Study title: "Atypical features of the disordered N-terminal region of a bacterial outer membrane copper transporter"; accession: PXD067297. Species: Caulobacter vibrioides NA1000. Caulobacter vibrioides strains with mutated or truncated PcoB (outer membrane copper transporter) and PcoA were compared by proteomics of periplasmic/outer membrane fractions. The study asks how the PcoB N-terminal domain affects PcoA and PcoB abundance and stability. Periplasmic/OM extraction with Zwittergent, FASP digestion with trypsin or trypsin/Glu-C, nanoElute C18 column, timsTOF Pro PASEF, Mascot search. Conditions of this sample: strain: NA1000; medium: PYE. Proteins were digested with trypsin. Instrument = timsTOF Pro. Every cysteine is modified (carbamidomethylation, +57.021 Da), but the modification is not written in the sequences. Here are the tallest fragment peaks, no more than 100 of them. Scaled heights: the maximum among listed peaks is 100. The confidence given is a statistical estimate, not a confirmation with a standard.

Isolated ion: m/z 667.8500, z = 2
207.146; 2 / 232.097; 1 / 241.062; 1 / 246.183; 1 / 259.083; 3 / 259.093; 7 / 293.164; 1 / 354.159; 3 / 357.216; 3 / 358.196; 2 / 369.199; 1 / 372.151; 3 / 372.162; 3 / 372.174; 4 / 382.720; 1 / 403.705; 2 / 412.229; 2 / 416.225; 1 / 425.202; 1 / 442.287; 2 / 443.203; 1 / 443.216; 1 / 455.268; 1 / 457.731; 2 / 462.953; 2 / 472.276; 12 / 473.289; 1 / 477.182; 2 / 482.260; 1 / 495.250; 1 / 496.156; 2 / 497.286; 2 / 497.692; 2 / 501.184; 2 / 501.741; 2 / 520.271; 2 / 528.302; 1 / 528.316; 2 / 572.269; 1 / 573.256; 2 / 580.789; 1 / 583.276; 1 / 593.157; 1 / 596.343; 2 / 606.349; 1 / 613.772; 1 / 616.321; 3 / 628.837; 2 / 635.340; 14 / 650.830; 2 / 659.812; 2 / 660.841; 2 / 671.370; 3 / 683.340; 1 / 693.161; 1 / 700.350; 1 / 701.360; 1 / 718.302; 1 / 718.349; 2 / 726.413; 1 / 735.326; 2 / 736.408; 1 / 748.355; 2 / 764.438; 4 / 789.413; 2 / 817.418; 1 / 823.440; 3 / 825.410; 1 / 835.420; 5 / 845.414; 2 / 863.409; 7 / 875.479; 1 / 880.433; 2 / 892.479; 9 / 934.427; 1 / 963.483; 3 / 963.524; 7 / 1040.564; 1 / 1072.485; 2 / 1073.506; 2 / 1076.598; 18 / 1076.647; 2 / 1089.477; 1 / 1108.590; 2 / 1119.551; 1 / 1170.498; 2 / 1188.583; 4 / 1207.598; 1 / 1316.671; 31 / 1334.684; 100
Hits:
#1 EELAEKYPEVK | very likely
PTMs: none
Elemental formula: C60H95N13O21
Intensity explained: 58%
From protein: GT1-family glycosyltransferase (CCNA_03455, A0A0H3CEZ7)
Position in protein: 220-230
Protein's organism: Caulobacter vibrioides
Observed mass: 1333.685 Da
Identified fragments: 246.18 = y2; 259.09 = b2; 354.16 = b3-H2O; 357.22 = y3-H2O; 358.20 = y3-NH3; 372.17 = b3; 425.20 = b4-H2O; 443.22 = b4; 472.28 = y4; 482.26 = y8(2+); 635.34 = y5; 700.35 = b6; 835.42 = a7; 845.41 = b7-H2O; 863.41 = b7; 892.48 = y7; 963.52 = y8; 1072.49 = b9-NH3; 1076.60 = y9; 1188.58 = b10; 1334.68 = prec